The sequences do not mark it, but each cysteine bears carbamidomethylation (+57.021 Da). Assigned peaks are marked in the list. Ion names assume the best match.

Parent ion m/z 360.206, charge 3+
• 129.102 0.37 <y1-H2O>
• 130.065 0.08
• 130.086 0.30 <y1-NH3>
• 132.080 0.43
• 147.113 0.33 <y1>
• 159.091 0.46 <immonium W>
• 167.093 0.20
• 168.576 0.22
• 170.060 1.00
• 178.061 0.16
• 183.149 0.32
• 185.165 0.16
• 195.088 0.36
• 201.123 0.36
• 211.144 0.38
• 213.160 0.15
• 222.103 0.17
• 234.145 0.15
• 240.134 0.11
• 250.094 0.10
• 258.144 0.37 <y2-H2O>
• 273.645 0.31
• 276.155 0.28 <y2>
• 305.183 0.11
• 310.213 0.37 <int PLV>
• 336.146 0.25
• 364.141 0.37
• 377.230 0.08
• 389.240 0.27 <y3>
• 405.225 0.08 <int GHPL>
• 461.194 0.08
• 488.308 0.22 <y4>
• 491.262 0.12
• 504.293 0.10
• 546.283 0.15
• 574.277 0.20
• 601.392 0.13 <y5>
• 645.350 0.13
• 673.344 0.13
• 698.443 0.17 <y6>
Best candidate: WGHPLVIEK
Confidence: 99%
Elemental formula: C52H79N13O12
Monoisotopic mass: 1077.5971 Da
Explained intensity: 34%
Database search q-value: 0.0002
Species: Mus musculus
Residues the ladder does not order: W1-H3

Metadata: The sample is from Mus musculus. The digestion used trypsin. Acquired on Orbitrap Fusion Lumos with HCD.